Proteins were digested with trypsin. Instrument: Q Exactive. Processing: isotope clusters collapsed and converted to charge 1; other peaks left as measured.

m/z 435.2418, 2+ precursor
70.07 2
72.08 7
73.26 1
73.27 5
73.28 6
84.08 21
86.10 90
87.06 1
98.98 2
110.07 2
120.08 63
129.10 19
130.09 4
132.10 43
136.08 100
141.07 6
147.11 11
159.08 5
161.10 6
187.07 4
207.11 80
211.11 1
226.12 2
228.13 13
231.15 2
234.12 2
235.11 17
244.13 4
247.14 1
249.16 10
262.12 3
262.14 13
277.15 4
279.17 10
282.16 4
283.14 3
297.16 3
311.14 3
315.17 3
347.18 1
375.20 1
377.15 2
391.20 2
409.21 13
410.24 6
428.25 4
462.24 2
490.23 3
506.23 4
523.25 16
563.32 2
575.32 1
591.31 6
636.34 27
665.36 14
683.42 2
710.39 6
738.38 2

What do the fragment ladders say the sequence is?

Given a precursor m/z of 435.2418 and a charge of 2+, the neutral mass equals 868.469 Da.

y series, read from the C-terminus, beginning at water plus a proton (19.018):
y1 132.10: +113.08 = L/I
y2 279.17: +147.07 = F
y? 683.42: +404.25 = a gap of unknown composition
Going from the last y ion to the whole peptide (MH+): 186.06 = possibly A + D, or E + G (order not shown)

b series, read from the N-terminus, beginning at a proton (1.007):
b? 187.07: +186.06 = possibly W, or A + D, or E + G (order not shown)
b? 315.17: +128.10 = K
b? 428.25: +113.08 = L/I
b? 591.31: +163.06 = Y
b? 738.38: +147.07 = F
Last b ion to MH+ minus water: 113.09 = L/I

These singly charged ions give only part of the sequence: <186.06>KLYFL. Read L as L or I.

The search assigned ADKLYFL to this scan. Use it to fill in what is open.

The gap of 186.06 is AD, calculated 186.064.
Its calculated mass is 868.469 Da, and the precursor gives 868.469.

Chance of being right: 0.90
Ions assigned: 132.10 = y1; 279.17 = y2; 683.42 = y5; 187.07 = b2; 315.17 = b3; 428.25 = b4; 591.31 = b5; 738.38 = b6; 297.16 = b3-18; 410.24 = b4-18; 159.08 = a2; 563.32 = a5; 710.39 = a6; 244.13 = int DK; 249.16 = int LY-28; 277.15 = int LY; 283.14 = int YF-28; 311.14 = int YF; 84.08 = imm K-17; 86.10 = imm L/I; 120.08 = imm F; 136.08 = imm Y